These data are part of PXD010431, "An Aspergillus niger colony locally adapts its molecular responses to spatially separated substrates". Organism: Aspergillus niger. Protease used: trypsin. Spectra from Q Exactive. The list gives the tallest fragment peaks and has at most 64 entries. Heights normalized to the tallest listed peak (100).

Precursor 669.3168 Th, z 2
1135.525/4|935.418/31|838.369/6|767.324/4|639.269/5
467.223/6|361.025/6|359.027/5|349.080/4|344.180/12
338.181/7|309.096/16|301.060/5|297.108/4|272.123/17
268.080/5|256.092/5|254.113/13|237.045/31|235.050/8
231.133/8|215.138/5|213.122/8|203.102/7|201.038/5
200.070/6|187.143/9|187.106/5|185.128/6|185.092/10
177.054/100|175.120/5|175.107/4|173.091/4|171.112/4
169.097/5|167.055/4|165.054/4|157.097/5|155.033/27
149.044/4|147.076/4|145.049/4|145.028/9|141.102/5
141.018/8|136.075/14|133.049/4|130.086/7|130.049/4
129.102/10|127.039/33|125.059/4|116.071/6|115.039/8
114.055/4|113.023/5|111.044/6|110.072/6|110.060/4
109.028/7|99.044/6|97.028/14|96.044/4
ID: TTSLPAQGDEYR (prob. 99%)
Mods: none
Precursor mass error: -5.1 ppm
Matched intensity: 20%
Bonds covered: 8 of 11
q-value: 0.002
Protein: Probable arabinan endo-1,5-alpha-L-arabinosidase C (abnC, A5AAG2)
Position in protein: 220-231
Protein's organism: Aspergillus niger
Neutral mass: 1336.619 Da
Assigned peaks:
  136.075 imm(Y)
  175.107 a2
  175.120 y1
  185.092 b2-H2O
  203.102 b2
  272.123 b3-H2O
  338.181 y2
  467.223 y3
  639.269 y5
  767.324 y6
  838.369 y7
  935.418 y8
  1135.525 y10